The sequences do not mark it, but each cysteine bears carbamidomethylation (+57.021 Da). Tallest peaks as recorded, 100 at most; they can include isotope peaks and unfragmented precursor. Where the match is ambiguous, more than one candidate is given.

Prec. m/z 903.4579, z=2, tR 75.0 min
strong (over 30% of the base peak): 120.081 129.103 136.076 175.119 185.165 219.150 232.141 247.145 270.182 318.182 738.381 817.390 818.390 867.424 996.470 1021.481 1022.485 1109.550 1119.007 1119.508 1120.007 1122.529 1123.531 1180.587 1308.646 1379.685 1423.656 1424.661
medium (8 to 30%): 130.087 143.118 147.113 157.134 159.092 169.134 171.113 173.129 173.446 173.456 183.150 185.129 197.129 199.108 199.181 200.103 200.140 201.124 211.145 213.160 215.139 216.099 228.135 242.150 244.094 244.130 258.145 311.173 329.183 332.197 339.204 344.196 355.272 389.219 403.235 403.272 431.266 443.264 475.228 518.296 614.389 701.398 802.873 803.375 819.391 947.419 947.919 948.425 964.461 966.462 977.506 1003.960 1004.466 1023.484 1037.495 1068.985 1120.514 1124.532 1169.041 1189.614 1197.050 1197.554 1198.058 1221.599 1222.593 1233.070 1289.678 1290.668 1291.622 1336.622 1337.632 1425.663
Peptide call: VIGISDVTGFPEIMDGR, probability 99%
Elemental formula: C79H128N20O26S
Intensity explained: 31%
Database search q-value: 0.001
Termini: one end was not made by the enzyme
Stretches of unproven order: V1-I2, P11-D15
Peak assignments: 120.081 (imm. F), 175.119 (y1), 185.165 (a2), 213.160 (b2), 232.141 (y2), 258.145 (internal GIS), 270.182 (b3), 817.390 (y7), 818.390 (y7 13C), 819.391 (y7 13C2), 964.461 (y8), 1021.481 (y9), 1022.485 (y9 13C), 1023.484 (y9 13C2), 1122.529 (y10), 1123.531 (y10 13C), 1124.532 (y10 13C2), 1221.599 (y11), 1222.593 (y11 13C), 1336.622 (y12), 1337.632 (y12 13C), 1423.656 (y13), 1424.661 (y13 13C), 1425.663 (y13 13C2)

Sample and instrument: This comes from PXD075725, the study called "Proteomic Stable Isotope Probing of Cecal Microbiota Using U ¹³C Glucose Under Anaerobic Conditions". Experimental condition: organism: mouse cecal microbiota; treatment: 100% U-13C glucose labelling; medium: deoxygenated M9 medium with 0.3 g/L sodium thioglycolate; setting: anaerobic incubation. Proteins were cut into peptides with trypsin. Acquisition: HCD on Orbitrap Fusion Lumos.